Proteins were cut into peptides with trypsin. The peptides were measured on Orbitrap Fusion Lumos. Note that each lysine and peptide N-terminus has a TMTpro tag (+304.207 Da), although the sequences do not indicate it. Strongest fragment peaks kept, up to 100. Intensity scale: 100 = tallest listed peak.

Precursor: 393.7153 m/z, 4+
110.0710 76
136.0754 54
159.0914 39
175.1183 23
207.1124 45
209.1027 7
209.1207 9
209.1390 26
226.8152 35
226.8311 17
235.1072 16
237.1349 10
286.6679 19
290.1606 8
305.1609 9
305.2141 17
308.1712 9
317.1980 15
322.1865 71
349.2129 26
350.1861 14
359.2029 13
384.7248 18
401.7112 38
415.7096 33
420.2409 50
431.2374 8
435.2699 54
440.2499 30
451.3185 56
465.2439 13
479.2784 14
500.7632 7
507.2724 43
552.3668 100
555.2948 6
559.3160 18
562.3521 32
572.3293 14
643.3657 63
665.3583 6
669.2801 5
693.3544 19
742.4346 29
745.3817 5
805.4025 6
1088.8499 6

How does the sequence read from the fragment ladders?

Precursor neutral mass is 1570.832 Da (m/z 393.7153, charge state 4+).

y series | from C-terminus | start H2O + H+ (19.018):
y1 175.1183: +156.1005 = R
y2 322.1865: +147.0682 = F
y3 435.2699: +113.0834 = L/I
y4 572.3293: +137.0594 = H
y5 643.3657: +71.0364 = A
y6 742.4346: +99.0689 = V
MH+ - last y ion: 829.40 = residues left unassigned

b ladder, read from the N-terminal end, beginning with a proton (1.007):
b1 420.2409: +419.2336 = D with the terminal +304.21
b2 507.2724: +87.0315 = S
b3 693.3544: +186.0820 = W

Given the precursor mass, the b ion at 693.3544 and the y ion at 742.4346 break bonds that are 137.06 apart: H

DSWHVAHIFR, calculated mass 1570.833 Da, is the peptide that was matched. The mass differences alone cannot distinguish L from I.

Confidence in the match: 0.99
Annotation: 110.07 is imm. H, 159.09 is imm. W, 175.12 is y1, 209.10 is internal-AH, 209.14 is internal-HV-CO, 237.13 is internal-HV, 286.67 is y4^2, 305.16 is y2-NH3, 305.21 is tag ion, 308.17 is internal-HVA, 322.19 is y2, 415.71 is b4^2, 420.24 is b1, 435.27 is y3, 440.25 is y7^2, 465.24 is b5^2, 479.28 is a2, 500.76 is b6^2, 507.27 is b2, 572.33 is y4, 643.37 is y5, 665.36 is a3, 693.35 is b3, 742.43 is y6